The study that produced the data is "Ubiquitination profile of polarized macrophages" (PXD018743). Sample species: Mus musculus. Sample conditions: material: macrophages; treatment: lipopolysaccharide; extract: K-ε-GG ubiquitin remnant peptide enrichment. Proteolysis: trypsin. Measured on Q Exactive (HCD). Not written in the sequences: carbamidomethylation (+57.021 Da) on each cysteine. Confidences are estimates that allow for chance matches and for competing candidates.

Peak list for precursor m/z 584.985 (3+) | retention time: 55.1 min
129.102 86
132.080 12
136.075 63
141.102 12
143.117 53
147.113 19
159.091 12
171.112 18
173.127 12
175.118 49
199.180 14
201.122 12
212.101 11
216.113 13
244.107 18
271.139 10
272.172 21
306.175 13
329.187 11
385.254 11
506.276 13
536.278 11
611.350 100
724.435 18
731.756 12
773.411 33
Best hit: AVSAVK(+114.04)NMNLPEIPR (99%)
PTMs: a diglycine remnant of ubiquitin on K6 | Formula: C75H129N23O23S | Share of listed intensity explained: 43% | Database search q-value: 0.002 | Protein match: AP-3 complex subunit sigma-1 (Ap3s1, Q9DCR2) | Protein positions: 161-175 | Taxon: Mus musculus | Neutral mass: 1751.933 Da | Residues whose order the peaks leave open: A1-V2, S3-N9, P11-E12
Peak identities: 143.117 (a(2)), 171.112 (b(2)), 175.118 (y(1)), 272.172 (y(2)), 306.175 (y(5)^2), 385.254 (y(3)), 611.350 (y(5)), 724.435 (y(6))